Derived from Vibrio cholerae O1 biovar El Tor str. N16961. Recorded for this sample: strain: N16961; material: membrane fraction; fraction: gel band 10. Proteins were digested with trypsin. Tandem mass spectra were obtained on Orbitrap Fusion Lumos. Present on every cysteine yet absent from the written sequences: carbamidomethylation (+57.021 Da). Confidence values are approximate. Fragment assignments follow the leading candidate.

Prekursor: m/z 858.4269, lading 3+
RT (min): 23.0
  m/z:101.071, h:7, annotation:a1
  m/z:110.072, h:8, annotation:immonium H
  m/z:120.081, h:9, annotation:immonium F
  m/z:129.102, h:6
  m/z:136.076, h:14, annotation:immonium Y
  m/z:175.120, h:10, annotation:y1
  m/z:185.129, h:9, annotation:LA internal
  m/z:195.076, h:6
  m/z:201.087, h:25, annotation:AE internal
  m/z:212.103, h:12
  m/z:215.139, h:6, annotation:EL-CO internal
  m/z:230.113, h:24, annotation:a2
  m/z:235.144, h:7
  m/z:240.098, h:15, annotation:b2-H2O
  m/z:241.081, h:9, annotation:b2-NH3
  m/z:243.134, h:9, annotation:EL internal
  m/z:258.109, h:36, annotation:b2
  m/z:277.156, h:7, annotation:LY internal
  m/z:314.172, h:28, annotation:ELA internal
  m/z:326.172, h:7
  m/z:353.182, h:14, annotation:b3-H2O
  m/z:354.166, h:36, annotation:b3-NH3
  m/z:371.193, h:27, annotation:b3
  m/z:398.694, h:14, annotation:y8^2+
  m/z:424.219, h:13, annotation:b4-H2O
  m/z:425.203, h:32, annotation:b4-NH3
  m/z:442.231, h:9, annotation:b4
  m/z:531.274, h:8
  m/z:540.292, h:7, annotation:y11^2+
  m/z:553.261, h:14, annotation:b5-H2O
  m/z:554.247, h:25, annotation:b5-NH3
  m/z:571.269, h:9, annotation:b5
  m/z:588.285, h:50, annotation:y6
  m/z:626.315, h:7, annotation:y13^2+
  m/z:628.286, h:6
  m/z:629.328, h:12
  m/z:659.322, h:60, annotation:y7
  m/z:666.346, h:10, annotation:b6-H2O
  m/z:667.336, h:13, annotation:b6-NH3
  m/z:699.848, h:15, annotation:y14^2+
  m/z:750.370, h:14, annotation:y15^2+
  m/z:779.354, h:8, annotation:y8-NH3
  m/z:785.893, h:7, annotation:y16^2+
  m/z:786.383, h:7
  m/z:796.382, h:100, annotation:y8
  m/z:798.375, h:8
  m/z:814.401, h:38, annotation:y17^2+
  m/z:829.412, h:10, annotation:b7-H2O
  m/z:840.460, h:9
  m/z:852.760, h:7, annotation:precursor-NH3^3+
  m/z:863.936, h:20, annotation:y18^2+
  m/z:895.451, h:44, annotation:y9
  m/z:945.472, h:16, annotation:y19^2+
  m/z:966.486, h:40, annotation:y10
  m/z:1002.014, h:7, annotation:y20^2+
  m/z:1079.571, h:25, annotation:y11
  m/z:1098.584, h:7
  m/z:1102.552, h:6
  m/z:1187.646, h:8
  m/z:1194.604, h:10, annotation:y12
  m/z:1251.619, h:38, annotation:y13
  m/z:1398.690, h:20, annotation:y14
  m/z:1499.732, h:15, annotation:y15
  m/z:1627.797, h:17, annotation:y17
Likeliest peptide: QELAELYVGATFGDLAVHAGGGQNR, probability 99%
PTMs: none
Calculated mass: 2572.2670 Da
Error: -3.2 ppm
Share of listed intensity explained: 90%
Bonds covered: 19 of 24
Order taken from the database: Q1-E2, G20-N24